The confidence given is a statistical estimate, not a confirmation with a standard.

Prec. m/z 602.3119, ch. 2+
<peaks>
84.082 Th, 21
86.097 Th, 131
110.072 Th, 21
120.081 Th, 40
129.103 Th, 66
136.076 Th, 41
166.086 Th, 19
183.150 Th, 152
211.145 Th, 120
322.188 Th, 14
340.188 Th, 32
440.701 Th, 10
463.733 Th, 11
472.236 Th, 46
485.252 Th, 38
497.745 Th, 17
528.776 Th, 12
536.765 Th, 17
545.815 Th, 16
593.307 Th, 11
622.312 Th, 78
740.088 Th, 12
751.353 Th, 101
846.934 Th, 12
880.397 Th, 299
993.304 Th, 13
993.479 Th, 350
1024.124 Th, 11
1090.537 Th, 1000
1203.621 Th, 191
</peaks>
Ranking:
  LPLEEHYRF, 99%
Modifications: none | Precursor mass error: +0.7 ppm | Explained intensity: 92% | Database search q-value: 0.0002
Labelled peaks: y8 (1090.537), y7 (993.479), y6 (880.397), precursor (1203.621), a2 (183.150), imm(L/I) (86.097), b2 (211.145), y5 (751.353), y4 (622.312), imm(Y) (136.076), imm(F) (120.081), y3 (485.252), internal PLE (340.188), imm(H) (110.072), y1 (166.086), y8-18^2 (536.765), y2 (322.188), precursor-18^2 (593.307), y6^2 (440.701)

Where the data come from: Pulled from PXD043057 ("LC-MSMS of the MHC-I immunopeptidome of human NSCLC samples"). The sample was sourced from Homo sapiens. No protease step here; the peptides were measured undigested. Spectrometer: orbitrap.